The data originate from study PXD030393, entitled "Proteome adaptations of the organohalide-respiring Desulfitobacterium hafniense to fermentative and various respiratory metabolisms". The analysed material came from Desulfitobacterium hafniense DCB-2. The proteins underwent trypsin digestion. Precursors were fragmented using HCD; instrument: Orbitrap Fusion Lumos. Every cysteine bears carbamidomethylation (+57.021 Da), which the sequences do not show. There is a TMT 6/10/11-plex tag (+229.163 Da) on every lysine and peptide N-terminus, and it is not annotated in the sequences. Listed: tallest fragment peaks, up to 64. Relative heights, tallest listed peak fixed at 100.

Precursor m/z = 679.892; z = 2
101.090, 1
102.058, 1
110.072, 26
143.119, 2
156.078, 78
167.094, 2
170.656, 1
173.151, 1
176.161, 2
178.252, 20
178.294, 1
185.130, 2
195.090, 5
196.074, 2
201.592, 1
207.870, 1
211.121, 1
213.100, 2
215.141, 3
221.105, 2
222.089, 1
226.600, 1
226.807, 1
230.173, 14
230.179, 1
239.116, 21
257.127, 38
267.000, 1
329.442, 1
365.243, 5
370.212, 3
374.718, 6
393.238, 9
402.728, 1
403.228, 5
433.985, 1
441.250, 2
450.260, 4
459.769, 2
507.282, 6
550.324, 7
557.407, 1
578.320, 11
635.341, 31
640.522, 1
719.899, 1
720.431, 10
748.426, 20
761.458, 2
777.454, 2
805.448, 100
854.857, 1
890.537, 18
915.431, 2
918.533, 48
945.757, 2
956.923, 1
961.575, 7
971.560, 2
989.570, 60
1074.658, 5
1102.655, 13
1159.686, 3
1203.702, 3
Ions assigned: H immonium at 110.072; y1+ at 156.078; int LA at 185.130; int IT at 215.141; whole tag at 230.173; y2-H2O+ at 239.116; y2+ at 257.127; a1+ at 365.243; y3+ at 370.212; b1+ at 393.238; y4+ at 441.250; b2+ at 450.260; b3+ at 507.282; a4+ at 550.324; b4+ at 578.320; b5+ at 635.341; a6+ at 720.431; b6+ at 748.426; a7+ at 777.454; b7+ at 805.448; a8+ at 890.537; b8+ at 918.533; a9+ at 961.575; b9-H2O+ at 971.560; b9+ at 989.570; a10+ at 1074.658; b10+ at 1102.655; b11+ at 1203.702
Ranked matches:
1) YGGAGLGLAITH (confidence 99%)
Elemental formula: C59[13C]4H100N15[15N]O17
Calculated mass: 1357.7557 Da
Intensity explained: 86%
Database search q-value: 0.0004
From protein: histidine kinase (Dhaf_1006, B8FYH9)
Order not shown by the fragments: none